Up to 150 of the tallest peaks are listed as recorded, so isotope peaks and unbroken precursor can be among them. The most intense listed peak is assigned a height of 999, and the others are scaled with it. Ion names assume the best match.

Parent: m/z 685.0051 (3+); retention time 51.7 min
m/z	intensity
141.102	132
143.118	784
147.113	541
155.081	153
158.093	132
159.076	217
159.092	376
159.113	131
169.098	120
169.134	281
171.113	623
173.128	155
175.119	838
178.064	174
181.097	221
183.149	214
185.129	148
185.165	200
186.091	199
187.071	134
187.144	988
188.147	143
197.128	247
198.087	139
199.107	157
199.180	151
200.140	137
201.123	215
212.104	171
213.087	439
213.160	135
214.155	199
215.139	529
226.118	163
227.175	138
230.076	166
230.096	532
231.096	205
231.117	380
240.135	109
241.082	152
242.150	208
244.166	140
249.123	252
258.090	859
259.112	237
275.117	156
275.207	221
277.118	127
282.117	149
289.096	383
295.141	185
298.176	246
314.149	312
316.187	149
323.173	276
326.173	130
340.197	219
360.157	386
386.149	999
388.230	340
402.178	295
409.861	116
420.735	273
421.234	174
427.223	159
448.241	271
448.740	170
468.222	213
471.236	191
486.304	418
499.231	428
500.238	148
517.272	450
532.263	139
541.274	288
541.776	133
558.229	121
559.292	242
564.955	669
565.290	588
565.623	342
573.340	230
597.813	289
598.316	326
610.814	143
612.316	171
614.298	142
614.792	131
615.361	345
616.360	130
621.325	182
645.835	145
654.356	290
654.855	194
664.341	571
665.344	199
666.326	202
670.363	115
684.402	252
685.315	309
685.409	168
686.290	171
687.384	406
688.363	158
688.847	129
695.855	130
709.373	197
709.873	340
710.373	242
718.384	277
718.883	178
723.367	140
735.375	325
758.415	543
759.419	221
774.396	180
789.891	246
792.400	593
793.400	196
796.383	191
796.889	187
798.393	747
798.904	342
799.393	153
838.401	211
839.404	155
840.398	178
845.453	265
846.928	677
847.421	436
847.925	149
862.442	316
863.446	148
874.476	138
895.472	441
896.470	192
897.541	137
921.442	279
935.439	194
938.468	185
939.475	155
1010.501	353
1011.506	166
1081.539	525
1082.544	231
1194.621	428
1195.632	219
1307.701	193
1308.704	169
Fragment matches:
158.093: a3+
175.119: y1+
186.091: b3+
314.149: b5+
427.223: b6+
541.274: b8+
612.316: b9+
614.792: y13++
664.341: y14++
709.873: b19-H2O++
710.373: b19-H2O++ isotope
774.396: b21-NH3++
1010.501: b14+
1011.506: b14+ isotope
1081.539: b15+
1082.544: b15+ isotope
Peptide call: GGAGALGGAGGVQGAAGRAAGGC[Carbamidomethyl]PR
Probability correct: 0.90
Mods: carbamidomethylation on C23
Error: -4.7 ppm
Protein's organism: Homo sapiens
Precursor neutral mass: 2051.993 Da

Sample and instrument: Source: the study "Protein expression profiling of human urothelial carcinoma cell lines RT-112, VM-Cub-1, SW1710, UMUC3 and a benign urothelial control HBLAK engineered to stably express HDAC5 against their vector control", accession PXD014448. The specimen is from Homo sapiens. Recorded for this sample: strain: UM-UC-3; material: cultured cells; genotype: empty vector control; health: urothelial carcinoma; medium: DMEM GlutaMAX with 10% fetal calf serum. Digested with trypsin. Acquired on Q Exactive with HCD.